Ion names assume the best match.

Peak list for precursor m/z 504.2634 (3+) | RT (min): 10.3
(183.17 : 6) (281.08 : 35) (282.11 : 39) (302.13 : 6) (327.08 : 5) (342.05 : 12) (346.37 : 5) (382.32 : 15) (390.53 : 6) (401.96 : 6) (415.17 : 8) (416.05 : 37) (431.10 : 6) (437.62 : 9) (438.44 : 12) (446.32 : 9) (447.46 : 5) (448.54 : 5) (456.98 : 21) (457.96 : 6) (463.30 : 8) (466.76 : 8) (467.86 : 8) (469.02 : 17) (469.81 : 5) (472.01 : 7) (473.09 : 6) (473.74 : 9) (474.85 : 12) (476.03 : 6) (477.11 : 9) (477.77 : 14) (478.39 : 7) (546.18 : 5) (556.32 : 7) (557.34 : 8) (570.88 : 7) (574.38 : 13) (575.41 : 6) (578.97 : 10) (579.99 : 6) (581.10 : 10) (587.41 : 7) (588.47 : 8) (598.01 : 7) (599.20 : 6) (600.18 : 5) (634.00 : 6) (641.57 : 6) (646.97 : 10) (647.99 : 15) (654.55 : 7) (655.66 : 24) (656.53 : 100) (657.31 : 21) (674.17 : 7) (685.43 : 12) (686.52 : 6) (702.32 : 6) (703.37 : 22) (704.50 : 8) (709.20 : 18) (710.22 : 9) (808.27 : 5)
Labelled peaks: y10++ at 656.53, y5+ at 703.37, b6+ at 709.20, b8++ at 469.02, y4+ at 574.38, y5-H2O+ at 685.43, b5+ at 581.10, y9-H2O++ at 578.97, b6+ 13C at 710.22, y3+ at 446.32, y5+ 13C at 704.50, y4-H2O+ at 556.32, y5-H2O+ 13C at 686.52, y4+ 13C at 575.41, b7+ at 808.27
Top hit: AQHEDQVEQYK[Label:2H(4)]K[Label:2H(4)] (confidence 99%)
Formula: C64H91[2H]8N19O23 | Share of listed intensity explained: 33% | Species: Homo sapiens | Measured neutral mass: 1509.768 Da | Residues whose order the peaks leave open: A1-Q2, H3-D5, Y10-K12

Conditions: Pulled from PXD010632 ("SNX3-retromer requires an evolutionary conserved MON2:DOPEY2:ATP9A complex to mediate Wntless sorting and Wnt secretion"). organism=Homo sapiens. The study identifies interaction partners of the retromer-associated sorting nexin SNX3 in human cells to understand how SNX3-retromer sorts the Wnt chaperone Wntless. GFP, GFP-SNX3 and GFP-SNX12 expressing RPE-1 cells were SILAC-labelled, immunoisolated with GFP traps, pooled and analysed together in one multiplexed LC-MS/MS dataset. Experimental condition: strain: RPE-1; material: cell lysate; extract: GFP nanotrap immunoprecipitation; silac channels: GFP (light), GFP-SNX3 (medium), GFP-SNX12 (heavy). The protease used was trypsin. The spectra come from LTQ Orbitrap Velos, and fragmentation was by CID. Fragments were measured at unit resolution, so match them within 0.5 m/z.